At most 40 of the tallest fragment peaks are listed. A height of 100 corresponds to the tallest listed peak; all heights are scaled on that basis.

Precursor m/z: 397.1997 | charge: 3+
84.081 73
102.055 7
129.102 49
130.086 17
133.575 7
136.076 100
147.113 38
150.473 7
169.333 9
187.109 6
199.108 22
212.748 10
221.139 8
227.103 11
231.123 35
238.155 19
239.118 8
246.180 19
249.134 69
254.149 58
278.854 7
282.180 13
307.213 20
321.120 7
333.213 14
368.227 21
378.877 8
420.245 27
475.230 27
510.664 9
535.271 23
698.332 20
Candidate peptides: {"KHPEYDSSVK": "very high, 99%"}
Mods: none | Formula: C52H80N14O18 | Monoisotopic mass: 1188.5775 Da | Observed mass: 1188.577 Da | Residues whose order the peaks leave open: K1-E4
Annotation: 136.076 Y immonium | 84.081 K-17 immonium | 249.134 b2-17 | 129.102 y1-18 | 147.113 y1 | 420.245 y4 | 475.230 b4-17 | 535.271 y5 | 199.108 internal-PE-28 | 698.332 y6 | 246.180 y2 | 130.086 y1-17 | 333.213 y3 | 227.103 internal-PE | 102.055 E immonium | 187.109 internal-SV

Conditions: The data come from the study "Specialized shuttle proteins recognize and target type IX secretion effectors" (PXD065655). Sample: Flavobacterium johnsoniae. Sample conditions: strain: CJ1827 (streptomycin-resistant derivative of ATCC 17061); material: cell lysate; medium: Casitone Yeast Extract (CYE); extract: anti-GFP co-immunoprecipitation after DSSO cross-linking. The enzyme used for digestion was trypsin. Acquired on Q Exactive Plus. Fragment m/z values are singly charged equivalents where a charge could be assigned, and as recorded otherwise.